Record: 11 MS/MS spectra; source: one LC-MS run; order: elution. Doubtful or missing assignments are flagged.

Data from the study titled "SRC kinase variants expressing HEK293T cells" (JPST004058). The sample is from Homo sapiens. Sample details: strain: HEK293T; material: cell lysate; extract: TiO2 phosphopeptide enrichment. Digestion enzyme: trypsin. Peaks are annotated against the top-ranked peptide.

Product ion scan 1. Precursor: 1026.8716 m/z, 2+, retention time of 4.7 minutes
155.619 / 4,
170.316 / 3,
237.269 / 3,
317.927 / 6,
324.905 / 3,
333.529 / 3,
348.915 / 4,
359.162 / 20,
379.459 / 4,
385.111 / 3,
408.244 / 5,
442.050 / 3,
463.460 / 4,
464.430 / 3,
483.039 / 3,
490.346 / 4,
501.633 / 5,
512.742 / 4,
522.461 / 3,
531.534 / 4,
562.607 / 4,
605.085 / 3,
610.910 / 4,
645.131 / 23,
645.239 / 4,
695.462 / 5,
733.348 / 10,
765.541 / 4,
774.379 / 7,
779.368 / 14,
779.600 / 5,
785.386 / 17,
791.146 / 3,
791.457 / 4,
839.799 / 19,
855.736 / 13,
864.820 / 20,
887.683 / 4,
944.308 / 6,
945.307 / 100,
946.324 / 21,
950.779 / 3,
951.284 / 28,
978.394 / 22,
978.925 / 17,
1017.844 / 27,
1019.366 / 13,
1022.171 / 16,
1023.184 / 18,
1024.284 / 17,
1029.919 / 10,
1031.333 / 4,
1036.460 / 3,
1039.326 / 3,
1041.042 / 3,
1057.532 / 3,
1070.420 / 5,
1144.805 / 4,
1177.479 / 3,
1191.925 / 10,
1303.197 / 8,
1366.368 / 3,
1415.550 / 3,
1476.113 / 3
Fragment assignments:
b16-NH3²⁺ 945.307
parent-H2O²⁺ 1017.844
b9 1024.284
y6 785.386
Possible peptides:
* DDSHS[Phospho]AEDSEDEKEDHK (30%)
* DDSHSAEDS[Phospho]EDEKEDHK (20%)
* DDS[Phospho]HSAEDSEDEKEDHK (10%)
* something unlisted (40%)

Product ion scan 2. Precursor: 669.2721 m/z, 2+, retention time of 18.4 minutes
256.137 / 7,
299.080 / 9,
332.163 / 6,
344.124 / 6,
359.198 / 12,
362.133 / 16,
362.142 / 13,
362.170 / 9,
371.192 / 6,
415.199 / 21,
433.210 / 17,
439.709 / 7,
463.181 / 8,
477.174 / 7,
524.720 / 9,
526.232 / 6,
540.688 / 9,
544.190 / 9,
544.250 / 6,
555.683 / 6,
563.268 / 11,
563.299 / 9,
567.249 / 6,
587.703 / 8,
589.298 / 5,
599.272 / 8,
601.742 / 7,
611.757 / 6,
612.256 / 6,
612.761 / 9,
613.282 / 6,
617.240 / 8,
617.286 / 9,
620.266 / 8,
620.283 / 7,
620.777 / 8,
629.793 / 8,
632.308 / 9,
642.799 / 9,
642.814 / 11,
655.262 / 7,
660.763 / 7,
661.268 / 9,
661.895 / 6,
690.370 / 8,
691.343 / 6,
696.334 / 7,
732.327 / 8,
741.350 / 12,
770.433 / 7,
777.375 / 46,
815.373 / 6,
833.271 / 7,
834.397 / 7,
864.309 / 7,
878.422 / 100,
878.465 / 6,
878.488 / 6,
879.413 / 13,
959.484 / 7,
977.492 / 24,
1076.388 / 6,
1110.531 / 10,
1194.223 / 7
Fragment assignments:
b8-NH3²⁺ 544.190
parent-NH3²⁺ 13C 661.268
y9²⁺ 13C2 612.761
b5 617.240
b9-NH3²⁺ 587.703
parent-H3PO4²⁺ 620.283
y3 477.174
y6-NH3 864.309
parent-NH3²⁺ 660.763
y9²⁺ 13C 612.256
y9²⁺ 611.757
Possible peptides:
* DRANC[Carbamidomethyl]PFY[Phospho]SK (80%)
* DRANC[Carbamidomethyl]PFYS[Phospho]K (10%)
Looks chimeric with: ETMVTSTTEPSR, charge 2, m/z 669.81; its peaks: y5 589.298, y7 777.375, y8 878.422, y9 977.492

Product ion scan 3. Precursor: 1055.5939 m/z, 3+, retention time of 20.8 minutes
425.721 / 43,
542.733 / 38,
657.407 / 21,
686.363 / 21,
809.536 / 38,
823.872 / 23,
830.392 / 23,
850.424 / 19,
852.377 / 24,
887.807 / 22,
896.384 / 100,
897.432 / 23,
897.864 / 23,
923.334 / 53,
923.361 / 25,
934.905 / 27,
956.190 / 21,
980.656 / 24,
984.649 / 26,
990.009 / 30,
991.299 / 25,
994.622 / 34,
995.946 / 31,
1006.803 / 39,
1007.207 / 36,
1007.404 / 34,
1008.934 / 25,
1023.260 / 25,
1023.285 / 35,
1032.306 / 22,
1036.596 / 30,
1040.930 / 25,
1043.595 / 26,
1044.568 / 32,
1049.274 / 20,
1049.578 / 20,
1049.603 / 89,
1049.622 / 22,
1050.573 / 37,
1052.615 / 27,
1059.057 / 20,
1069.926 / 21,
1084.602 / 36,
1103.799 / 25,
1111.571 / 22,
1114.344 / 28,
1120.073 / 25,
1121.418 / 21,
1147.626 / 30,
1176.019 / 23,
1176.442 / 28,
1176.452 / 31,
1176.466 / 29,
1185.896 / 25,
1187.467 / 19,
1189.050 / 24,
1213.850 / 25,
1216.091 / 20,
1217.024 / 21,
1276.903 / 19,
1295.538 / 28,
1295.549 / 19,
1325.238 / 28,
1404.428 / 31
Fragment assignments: nothing assigned
Possible peptides: no peptide assigned

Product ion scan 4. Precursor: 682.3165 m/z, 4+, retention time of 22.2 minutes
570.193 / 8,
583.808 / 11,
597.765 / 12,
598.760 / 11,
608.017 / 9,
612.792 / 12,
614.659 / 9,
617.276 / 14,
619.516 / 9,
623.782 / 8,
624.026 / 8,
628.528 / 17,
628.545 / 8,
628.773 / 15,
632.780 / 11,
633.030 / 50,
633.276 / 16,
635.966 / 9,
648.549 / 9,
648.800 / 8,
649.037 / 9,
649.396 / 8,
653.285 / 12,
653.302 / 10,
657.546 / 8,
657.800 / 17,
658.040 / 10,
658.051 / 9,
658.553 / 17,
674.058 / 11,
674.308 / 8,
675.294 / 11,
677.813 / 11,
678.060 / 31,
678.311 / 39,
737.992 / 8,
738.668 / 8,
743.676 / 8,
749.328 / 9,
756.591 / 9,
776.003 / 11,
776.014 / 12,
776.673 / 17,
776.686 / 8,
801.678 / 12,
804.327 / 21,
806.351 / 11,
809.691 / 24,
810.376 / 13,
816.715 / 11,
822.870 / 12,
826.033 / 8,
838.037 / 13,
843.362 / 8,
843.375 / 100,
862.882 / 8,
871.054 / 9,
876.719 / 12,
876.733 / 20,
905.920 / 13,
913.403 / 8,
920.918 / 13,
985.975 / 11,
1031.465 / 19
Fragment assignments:
y19³⁺ 843.375
parent-NH3⁴⁺ 13C 678.311
parent-NH3⁴⁺ 678.060
y18³⁺ 809.691
y5 804.327
y7 1031.465
y20⁴⁺ 13C 657.800
y14²⁺ 920.918
y8²⁺ 597.765
y9-NH3²⁺ 653.285
y12²⁺ 822.870
y17³⁺ 776.003
y4 675.294
parent-H2O⁴⁺ 677.813
y19⁴⁺ 632.780
y20⁴⁺ 13C2 658.051
y20⁴⁺ 657.546
y16³⁺ 737.992
Possible peptides:
* VVTTNY[Phospho]KPVANHQYNIEY[Phospho]ERK (85%)
* VVT[Phospho]TNYKPVANHQYNIEY[Phospho]ERK (5%)
* VVTT[Phospho]NYKPVANHQYNIEY[Phospho]ERK (5%)
Matched intensity: 41%

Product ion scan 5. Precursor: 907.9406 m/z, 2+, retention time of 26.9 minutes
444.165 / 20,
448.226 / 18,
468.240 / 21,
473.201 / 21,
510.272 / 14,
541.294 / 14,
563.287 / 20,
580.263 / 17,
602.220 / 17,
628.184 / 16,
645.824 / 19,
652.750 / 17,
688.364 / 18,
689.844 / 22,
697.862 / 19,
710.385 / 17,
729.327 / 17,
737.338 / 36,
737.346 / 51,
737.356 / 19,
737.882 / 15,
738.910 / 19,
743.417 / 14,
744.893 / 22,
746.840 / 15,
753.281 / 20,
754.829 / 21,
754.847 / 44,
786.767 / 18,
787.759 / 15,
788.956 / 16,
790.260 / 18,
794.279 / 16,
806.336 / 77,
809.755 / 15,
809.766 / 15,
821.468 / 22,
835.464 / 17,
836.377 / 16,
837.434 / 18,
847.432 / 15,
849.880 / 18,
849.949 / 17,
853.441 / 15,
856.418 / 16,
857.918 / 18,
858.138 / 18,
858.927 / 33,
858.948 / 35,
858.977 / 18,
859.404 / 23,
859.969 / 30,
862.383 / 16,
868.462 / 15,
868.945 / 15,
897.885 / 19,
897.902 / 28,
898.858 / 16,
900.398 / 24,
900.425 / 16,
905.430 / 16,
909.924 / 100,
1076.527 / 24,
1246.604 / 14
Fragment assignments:
y13²⁺ 737.338
parent-H3PO4²⁺ 858.948
b10 1076.527
y14-H3PO4²⁺ 744.893
y13-H3PO4²⁺ 688.364
b7 710.385
b8 847.432
b12-H3PO4 1246.604
Possible peptides:
* DILPAAEHQTTS[Phospho]PVQK (70%)
* DILPAAEHQTT[Phospho]SPVQK (10%)
* DILPAAEHQT[Phospho]TSPVQK (5%)

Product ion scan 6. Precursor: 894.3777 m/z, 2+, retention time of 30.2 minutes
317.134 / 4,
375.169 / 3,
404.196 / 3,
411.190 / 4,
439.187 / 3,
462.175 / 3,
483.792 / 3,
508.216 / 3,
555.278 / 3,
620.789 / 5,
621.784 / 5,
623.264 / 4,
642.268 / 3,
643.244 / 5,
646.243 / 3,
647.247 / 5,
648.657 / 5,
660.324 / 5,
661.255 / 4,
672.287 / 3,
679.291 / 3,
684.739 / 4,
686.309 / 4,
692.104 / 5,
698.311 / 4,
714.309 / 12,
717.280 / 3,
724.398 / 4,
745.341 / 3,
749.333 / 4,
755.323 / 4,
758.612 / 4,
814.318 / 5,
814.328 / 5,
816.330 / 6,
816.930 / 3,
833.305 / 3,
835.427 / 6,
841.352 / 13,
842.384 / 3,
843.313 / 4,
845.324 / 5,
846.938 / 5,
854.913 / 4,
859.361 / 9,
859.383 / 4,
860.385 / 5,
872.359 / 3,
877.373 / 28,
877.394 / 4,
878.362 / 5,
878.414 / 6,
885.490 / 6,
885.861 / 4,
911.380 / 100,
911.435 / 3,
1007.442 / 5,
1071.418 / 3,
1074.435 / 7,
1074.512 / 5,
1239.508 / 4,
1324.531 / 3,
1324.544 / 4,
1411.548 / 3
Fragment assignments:
y9 911.380
b8 877.373
b7 714.309
b8-H2O 859.361
y10 1074.435
y8 814.328
parent-NH3²⁺ 885.861
y12 1324.531
y6 646.243
y7 717.280
y13 1411.548
Possible peptides:
* GFATSSYYPPAGGGY[Phospho]GR (90%)
Matched intensity: 44%

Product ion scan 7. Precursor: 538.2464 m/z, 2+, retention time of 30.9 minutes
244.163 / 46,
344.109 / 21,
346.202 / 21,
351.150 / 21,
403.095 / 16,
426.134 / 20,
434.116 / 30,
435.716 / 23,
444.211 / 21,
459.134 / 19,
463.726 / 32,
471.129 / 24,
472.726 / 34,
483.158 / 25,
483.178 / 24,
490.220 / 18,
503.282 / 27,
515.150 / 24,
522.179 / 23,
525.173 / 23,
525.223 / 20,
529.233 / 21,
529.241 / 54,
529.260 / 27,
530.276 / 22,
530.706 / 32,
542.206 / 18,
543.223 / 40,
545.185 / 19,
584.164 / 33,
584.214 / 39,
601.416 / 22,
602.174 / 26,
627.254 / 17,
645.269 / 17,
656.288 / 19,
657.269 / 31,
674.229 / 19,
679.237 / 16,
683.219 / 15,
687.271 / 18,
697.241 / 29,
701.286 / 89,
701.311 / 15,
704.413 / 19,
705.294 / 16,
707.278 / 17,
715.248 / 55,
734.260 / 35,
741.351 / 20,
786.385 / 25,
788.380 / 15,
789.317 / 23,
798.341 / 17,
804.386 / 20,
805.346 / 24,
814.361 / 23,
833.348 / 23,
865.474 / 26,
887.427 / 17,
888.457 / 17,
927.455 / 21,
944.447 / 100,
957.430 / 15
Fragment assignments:
y8 944.447
b6-H2O 715.248
parent-H2O²⁺ 529.241
y2 244.163
Y[Phospho]SLV internal 543.223
y8²⁺ 472.726
y8-H2O²⁺ 463.726
b5-H2O 602.174
y6 786.385
y7²⁺ 444.211
y7 887.427
Possible peptides:
* MGTY[Phospho]SLVPK (95%)
Matched intensity: 27%

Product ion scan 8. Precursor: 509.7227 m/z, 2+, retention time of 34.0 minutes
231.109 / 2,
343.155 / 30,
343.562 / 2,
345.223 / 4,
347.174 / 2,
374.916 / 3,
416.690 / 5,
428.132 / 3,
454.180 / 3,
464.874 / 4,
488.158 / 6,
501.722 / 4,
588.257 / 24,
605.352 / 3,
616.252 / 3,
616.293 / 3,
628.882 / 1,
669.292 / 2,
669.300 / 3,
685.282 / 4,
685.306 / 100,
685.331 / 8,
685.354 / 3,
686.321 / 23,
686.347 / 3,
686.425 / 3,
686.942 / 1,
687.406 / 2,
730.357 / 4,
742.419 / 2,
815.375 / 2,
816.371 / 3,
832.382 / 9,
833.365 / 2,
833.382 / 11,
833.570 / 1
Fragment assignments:
y5 685.306
y5²⁺ 343.155
y4 588.257
y6 832.382
FPY[Phospho] internal 488.158
y6²⁺ 416.690
y3 345.223
Possible peptides:
* GEFPY[Phospho]LGR (98%)
Matched intensity: 61%

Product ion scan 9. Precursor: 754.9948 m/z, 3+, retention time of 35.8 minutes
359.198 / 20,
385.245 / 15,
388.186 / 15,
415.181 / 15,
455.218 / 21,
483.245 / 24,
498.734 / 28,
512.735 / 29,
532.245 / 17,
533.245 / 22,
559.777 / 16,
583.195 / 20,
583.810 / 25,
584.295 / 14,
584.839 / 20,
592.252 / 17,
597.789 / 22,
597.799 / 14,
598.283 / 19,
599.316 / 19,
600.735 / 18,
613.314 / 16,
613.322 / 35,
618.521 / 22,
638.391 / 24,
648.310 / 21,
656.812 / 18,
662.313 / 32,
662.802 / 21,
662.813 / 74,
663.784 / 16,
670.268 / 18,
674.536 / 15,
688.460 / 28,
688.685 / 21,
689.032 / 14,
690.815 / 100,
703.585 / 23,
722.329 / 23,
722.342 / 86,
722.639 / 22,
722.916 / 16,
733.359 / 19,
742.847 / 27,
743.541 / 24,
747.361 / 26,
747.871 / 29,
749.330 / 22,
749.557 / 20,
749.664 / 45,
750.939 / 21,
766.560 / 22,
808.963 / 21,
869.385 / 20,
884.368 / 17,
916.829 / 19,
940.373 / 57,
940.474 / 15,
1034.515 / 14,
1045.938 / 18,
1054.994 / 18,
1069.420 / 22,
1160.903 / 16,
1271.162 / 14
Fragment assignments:
b12²⁺ 690.815
parent-H3PO4³⁺ 722.342
y8 940.373
parent-NH3³⁺ 13C 749.664
b11²⁺ 662.313
b8²⁺ 512.735
b13²⁺ 747.361
b10²⁺ 597.789
y9 1069.420
parent-NH3³⁺ 749.330
b15²⁺ 869.385
y3 359.198
b9-H2O²⁺ 532.245
y12²⁺ 663.784
EGLD internal 415.181
Possible peptides:
* RISHSLY[Phospho]SGIEGLDES[Phospho]PSR (85%)
* something unlisted (15%)
Matched intensity: 34%

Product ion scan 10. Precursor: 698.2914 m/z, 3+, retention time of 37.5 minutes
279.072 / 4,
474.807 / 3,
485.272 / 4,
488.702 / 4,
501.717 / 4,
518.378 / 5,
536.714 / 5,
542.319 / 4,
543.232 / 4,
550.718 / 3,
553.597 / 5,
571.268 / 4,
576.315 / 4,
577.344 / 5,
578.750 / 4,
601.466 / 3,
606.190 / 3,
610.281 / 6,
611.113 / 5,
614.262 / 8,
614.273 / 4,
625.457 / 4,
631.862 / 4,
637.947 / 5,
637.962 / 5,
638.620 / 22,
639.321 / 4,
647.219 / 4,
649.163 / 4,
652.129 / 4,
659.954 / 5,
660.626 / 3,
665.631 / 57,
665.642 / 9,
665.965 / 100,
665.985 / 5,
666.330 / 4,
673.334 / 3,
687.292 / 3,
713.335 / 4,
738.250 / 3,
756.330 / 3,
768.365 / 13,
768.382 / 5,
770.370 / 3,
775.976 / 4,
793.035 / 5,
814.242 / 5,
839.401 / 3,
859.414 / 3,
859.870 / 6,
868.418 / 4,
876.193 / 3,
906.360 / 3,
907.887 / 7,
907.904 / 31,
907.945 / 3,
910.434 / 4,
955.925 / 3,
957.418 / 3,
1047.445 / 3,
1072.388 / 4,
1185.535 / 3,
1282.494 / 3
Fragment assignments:
parent-H3PO4³⁺ 13C 665.965
parent-H3PO4³⁺ 665.631
y15²⁺ 907.904
y6 768.365
b11-H3PO4²⁺ 614.262
y16³⁺ 637.947
b6-H3PO4 576.315
b10-H3PO4²⁺ 578.750
y8 910.434
b9-H3PO4²⁺ 543.232
b2 279.072
y7 839.401
y10 1282.494
Possible peptides:
* T[Phospho]PPGLQHEY[Phospho]AAPADYFR (90%)
Matched intensity: 52%

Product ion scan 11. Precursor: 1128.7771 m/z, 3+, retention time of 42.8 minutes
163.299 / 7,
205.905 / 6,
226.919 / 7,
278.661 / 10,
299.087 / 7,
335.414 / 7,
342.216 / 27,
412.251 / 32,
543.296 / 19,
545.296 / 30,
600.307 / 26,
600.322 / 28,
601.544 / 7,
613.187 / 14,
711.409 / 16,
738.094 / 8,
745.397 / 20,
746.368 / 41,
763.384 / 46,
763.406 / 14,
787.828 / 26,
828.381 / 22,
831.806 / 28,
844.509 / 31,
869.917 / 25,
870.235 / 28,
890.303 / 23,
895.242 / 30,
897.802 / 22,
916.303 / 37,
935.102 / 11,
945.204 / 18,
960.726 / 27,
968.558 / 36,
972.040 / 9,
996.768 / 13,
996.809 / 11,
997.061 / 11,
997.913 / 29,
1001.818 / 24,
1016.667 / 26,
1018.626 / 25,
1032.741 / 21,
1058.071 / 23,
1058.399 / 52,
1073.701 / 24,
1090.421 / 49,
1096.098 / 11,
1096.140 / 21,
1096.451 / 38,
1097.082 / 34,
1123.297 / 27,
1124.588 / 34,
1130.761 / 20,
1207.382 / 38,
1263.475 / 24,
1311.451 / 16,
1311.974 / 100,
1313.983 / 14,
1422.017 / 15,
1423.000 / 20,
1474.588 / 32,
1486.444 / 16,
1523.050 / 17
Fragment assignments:
b7 763.384
b7-NH3 746.368
b4 412.251
b6 600.322
b5 543.296
y22²⁺ 1311.451
parent-H3PO4³⁺ 1096.098
Possible peptides:
* VLQAMGYPTGFDADIEC[Carbamidomethyl]MSSDEKS[Phospho]DNES[Phospho]K (20%)
* VLQAMGYPTGFDADIEC[Carbamidomethyl]MS[Phospho]SDEKSDNES[Phospho]K (10%)
* VLQAMGYPTGFDADIEC[Carbamidomethyl]MSS[Phospho]DEKSDNES[Phospho]K (10%)
* VLQAMGYPTGFDADIEC[Carbamidomethyl]MS[Phospho]SDEKS[Phospho]DNESK (5%)
* something unlisted (55%)